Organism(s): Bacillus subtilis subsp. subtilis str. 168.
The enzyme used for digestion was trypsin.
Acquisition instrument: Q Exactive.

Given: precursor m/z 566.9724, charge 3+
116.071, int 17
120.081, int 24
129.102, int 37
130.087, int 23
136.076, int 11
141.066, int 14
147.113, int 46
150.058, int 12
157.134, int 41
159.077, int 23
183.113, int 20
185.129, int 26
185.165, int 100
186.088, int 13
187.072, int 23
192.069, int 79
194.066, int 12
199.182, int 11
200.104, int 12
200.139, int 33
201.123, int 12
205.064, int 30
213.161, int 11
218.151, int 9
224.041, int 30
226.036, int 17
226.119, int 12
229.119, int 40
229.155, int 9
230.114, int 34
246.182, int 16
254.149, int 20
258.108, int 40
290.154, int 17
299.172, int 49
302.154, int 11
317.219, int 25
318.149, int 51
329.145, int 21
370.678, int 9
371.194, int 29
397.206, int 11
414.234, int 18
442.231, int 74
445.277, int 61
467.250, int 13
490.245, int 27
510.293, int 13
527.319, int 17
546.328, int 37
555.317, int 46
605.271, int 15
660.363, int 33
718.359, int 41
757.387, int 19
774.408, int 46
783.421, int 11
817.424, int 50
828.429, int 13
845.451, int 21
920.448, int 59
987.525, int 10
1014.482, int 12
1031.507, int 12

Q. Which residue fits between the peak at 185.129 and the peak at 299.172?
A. Measured gap 114.043 versus residue mass 114.043: a match to asparagine (N).

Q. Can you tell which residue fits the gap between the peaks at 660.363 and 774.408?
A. Between the peaks lies a gap of 114.045, matching asparagine (N), for which the residue mass is 114.043.

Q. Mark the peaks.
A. y1+ +K 147.113 | y2+ +V 246.182 | y3+ +A 317.219 | y5+ +GA 445.277 | y6+ +T 546.328 | y7+ +N 660.363 | y8+ +N 774.408 | y9+ +A 845.451 | y11+ +DA 1031.507 | b2+ +LA 185.129 | b3+ +N 299.172 | b4+ +E[Methyl] 442.231 | b5+ +I 555.317 | b7+ +LD 783.421 | y1-H2O+ 129.102 | y1-NH3+ 130.087 | y2-NH3+ 229.155 | y8-NH3+ 757.387 | y9-NH3+ 828.429 | y11-NH3+ 1014.482 | a2+ 157.134 | a4+ 414.234 | a5+ 527.319 | internal GAA 200.104 | internal TGA 230.114 | internal DAA 258.108 | internal ANE[Methyl] 329.145 | internal NE[Methyl]I 371.194

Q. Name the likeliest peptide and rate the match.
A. LANE[Methyl]ILDAANNTGAAVK
Certainty: probable

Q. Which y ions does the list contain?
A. y1, y2, y3, y5, y6, y7, y8, y9 and y11.

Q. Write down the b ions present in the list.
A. b2, b3, b4, b5 and b7.

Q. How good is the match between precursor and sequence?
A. The calculated m/z comes out at 566.9722, for an error of +0.3 ppm.

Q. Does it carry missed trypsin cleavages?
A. None.